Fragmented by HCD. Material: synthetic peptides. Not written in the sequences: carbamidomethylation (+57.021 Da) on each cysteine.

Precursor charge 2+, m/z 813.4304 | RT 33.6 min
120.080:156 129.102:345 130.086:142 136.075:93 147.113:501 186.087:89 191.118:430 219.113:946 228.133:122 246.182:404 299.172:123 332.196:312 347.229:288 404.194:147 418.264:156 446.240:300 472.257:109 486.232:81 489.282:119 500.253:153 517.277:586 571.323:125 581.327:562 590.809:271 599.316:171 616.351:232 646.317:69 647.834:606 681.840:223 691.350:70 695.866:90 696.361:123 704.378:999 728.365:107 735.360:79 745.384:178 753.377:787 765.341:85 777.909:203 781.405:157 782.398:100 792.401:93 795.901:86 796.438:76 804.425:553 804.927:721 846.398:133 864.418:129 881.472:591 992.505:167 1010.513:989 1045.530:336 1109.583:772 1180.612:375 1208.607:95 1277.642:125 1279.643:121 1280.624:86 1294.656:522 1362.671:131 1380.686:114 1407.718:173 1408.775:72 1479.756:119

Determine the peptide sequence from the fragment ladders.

The uncharged mass of the precursor at m/z 813.4304 (2+) is 1624.846 Da.

For the y series, read from the C-terminus and start from water plus a proton (19.018):
y1 147.113: +128.095 = K
y2 246.182: +99.069 = V
y3 347.229: +101.047 = T
y4 418.264: +71.035 = A
y5 581.327: +163.063 = Y
y6 696.361: +115.034 = D
y7 753.377: +57.016 = G
y8 881.472: +128.095 = K
y9 1010.513: +129.041 = E
y10 1109.583: +99.070 = V
y11 1180.612: +71.029 = A
y12 1294.656: +114.044 = N
What remains between the final y ion and the whole peptide (MH+)? 331.20 = a gap of unknown composition

b series, N-terminal residue first, counted from a proton (1.007):
b2 219.113: +218.106 = possibly A + F (order not shown)
b3 332.196: +113.083 = L/I
b4 446.240: +114.044 = N
b5 517.277: +71.037 = A
b6 616.351: +99.074 = V
b7 745.384: +129.033 = E
b ion 1045.530: +300.146 = a gap of unknown composition
b ion 1208.607: +163.077 = Y
b ion 1279.643: +71.036 = A
b ion 1380.686: +101.043 = T
b ion 1479.756: +99.070 = V
How far from the last b ion to MH+ minus water? 128.09 = K

The steps fix {218.106}LNAVEKGDYATVK, where a mass stands for residues that they leave open. Any L could be I.

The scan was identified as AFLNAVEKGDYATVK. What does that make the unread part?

218.106: AF, 218.106 by calculation
The peptide's calculated mass is 1624.846 Da.

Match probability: 99%
Peaks accounted for: 704.38: y13++; 1010.51: y9; 219.11: b2; 753.38: y7; 1109.58: y10; 804.93: precursor-NH3++; 647.83: y12++; 881.47: y8; 517.28: b5; 581.33: y5; 804.43: precursor-H2O++; 1294.66: y12; 147.11: y1; 191.12: a2; 246.18: y2; 1180.61: y11; 129.10: y1-H2O; 1045.53: b10; 332.20: b3; 446.24: b4; 347.23: y3; 590.81: y11++; 616.35: b6; 681.84: b13-H2O++; 777.91: y14++; 745.38: b7; 599.32: b6-NH3; 992.51: y9-H2O; 120.08: imm. F; 418.26: y4; 500.25: b5-NH3; 130.09: y1-NH3; 1362.67: b13-H2O; 1277.64: y12-NH3; 696.36: y6; 299.17: internal LNA; 228.13: internal LN; 1279.64: b12; 1479.76: b14; 489.28: a5; 1380.69: b13; 728.37: b7-NH3; 1208.61: b11; 136.08: imm. Y; 695.87: y13-NH3++; 186.09: internal NA; 735.36: y7-H2O